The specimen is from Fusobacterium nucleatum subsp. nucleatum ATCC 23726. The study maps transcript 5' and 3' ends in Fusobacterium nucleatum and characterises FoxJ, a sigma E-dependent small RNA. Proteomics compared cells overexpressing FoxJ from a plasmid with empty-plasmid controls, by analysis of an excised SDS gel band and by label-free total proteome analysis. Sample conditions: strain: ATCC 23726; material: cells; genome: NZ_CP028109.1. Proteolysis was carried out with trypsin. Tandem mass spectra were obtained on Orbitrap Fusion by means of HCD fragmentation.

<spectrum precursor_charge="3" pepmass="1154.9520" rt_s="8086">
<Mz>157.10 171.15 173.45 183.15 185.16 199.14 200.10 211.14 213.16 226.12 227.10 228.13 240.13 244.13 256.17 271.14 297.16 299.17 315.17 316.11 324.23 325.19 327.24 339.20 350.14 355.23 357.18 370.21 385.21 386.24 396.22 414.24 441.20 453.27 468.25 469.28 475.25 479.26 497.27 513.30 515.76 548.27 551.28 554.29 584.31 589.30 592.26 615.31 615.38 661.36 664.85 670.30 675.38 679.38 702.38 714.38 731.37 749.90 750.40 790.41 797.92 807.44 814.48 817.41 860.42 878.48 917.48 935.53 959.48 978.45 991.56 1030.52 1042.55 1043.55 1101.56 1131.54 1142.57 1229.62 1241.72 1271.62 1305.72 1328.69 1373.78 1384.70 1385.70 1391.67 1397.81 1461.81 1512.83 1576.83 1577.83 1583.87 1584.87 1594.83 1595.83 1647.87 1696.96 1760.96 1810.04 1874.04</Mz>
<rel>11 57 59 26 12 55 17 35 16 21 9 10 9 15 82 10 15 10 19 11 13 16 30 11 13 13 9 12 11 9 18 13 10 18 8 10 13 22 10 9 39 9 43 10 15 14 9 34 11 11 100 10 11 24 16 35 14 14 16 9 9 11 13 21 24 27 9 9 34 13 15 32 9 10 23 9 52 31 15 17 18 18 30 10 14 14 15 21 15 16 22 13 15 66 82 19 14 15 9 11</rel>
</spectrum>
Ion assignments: y(4) = 479.26, y(4)++ = 240.13, y(6) = 679.38, y(7) = 807.44, y(8) = 878.48, y(9) = 991.56, y(12) = 1305.72, y(14) = 1461.81, y(15) = 1576.83, y(16) = 1647.87, y(17) = 1760.96, y(18) = 1874.04, b(2) = 199.14, b(3) = 256.17, b(4) = 355.23, b(6) = 513.30, b(11) = 1042.55, b(14) = 1391.67, y(6)-CH4SO = 615.38, y(7)-NH3 = 790.41, y(8)-CH4SO = 814.48, y(12)-CH4SO = 1241.72, y(14)-CH4SO = 1397.81, y(15)-CH4SO = 1512.83, y(16)-CH4SO = 1583.87, y(17)-CH4SO = 1696.96, y(18)-CH4SO = 1810.04, y(31)-NH3++ = 1595.83, a(2) = 171.15, a(4) = 327.24, int GVS-H2O = 226.12, int GVS = 244.13, int GVN = 271.14, int NSL-H2O = 297.16, int NSL = 315.17, int GEE = 316.11, int YAD = 350.14, int LADG = 357.18, int ADVV = 385.21, int VNSL = 414.24, b(11) iso1 = 1043.55, y(15) iso1 = 1577.83, y(16)-CH4SO iso1 = 1584.87
Peptide: VVGVSATGEELYADVVILADGVNSLLAQSLGM(ox)KK
ID confidence: 0.99
Also possible: -
Mods: oxidation on M32 | Formula: C152H256N38O51S | Theoretical neutral mass: 3461.8327 Da | Precursor error: +0.4 ppm | Explained intensity: 42% | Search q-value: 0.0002 | Protein match: FAD dependent oxidoreductase (fixC, D5REM2) | Residues: 142-175 | Organism: Fusobacterium nucleatum